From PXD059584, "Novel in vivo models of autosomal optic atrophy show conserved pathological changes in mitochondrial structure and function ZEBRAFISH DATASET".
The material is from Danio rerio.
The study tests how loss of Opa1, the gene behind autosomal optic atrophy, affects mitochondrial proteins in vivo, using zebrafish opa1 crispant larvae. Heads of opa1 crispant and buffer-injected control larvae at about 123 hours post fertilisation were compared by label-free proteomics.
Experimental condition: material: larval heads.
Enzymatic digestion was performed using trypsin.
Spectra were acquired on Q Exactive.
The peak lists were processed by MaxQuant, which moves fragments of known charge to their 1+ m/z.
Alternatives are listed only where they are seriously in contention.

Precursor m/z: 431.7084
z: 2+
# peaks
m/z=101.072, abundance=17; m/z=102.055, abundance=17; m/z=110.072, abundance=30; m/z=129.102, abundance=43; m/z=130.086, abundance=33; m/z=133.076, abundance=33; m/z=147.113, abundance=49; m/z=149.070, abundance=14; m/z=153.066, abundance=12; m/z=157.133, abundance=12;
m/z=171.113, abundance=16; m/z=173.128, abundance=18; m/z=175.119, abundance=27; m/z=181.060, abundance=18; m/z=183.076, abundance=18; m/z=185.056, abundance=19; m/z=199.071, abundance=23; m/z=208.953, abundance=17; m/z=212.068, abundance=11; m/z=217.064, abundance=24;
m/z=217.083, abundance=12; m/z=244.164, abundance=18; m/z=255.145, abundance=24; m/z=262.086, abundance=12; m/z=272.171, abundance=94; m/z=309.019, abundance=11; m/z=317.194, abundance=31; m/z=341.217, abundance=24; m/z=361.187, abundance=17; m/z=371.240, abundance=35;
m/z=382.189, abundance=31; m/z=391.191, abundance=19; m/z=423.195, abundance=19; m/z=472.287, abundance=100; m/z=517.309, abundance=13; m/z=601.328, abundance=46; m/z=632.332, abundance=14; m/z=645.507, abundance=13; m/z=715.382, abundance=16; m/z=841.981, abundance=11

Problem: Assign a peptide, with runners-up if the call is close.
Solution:
1. M(+15.99)NETVPR - almost certain

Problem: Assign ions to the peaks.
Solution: 102.055 = imm E | 175.119 = y1 | 255.145 = y2-NH3 | 262.086 = b2 | 272.171 = y2 | 371.240 = y3 | 423.195 = parent-NH3^2 | 472.287 = y4 | 601.328 = y5

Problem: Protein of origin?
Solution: Synapsin-1 (syn1, B0UXI4), residues 392 to 398.